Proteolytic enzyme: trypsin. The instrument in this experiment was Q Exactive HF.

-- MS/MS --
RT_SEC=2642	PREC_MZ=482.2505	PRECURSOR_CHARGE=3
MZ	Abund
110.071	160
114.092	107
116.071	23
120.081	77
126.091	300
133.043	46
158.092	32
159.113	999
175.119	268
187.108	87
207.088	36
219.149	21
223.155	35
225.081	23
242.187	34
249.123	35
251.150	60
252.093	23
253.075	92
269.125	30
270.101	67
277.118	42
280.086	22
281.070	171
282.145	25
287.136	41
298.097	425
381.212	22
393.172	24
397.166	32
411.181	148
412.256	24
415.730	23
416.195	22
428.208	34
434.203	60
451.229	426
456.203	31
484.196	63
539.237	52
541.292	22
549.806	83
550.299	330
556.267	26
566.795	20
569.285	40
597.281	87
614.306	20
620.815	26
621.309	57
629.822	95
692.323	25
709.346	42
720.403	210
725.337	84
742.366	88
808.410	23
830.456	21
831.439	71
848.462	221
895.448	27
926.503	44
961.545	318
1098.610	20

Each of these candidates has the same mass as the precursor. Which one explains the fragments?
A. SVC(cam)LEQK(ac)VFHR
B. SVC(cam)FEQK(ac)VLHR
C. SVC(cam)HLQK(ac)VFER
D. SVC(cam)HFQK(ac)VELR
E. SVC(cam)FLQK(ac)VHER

C: SVC(cam)HLQK(ac)VFER. How many b and y ions match? 5 for A, 5 for B, 14 for C, 7 for D and 5 for E.

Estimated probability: 99%
Interpreted peaks: 110.071 (immonium H); 120.081 (immonium F); 126.091 (immonium K(ac)-NH3); 133.043 (immonium C(cam)); 158.092 (y1-NH3); 159.113 (a2); 175.119 (y1); 187.108 (b2); 223.155 (int HL-CO); 249.123 (int FE-CO); 251.150 (int HL); 270.101 (int C(cam)H-CO); 277.118 (int FE); 287.136 (y2-NH3); 298.097 (int C(cam)H); 397.166 (int VC(cam)H); 411.181 (int C(cam)HL); 412.256 (int LQK(ac)); 415.730 (y6-H2O++); 434.203 (y3-NH3); 451.229 (y3); 456.203 (a4); 484.196 (b4); 539.237 (int C(cam)HLQ); 541.292 (y8-NH3++); 549.806 (y8++); 550.299 (y4); 569.285 (a5); 597.281 (b5); 620.815 (y9-H2O++); 621.309 (y9-NH3++); 629.822 (y9++); 720.403 (y5); 725.337 (b6); 830.456 (y6-H2O); 831.439 (y6-NH3); 848.462 (y6); 895.448 (b7); 961.545 (y7); 1098.610 (y8)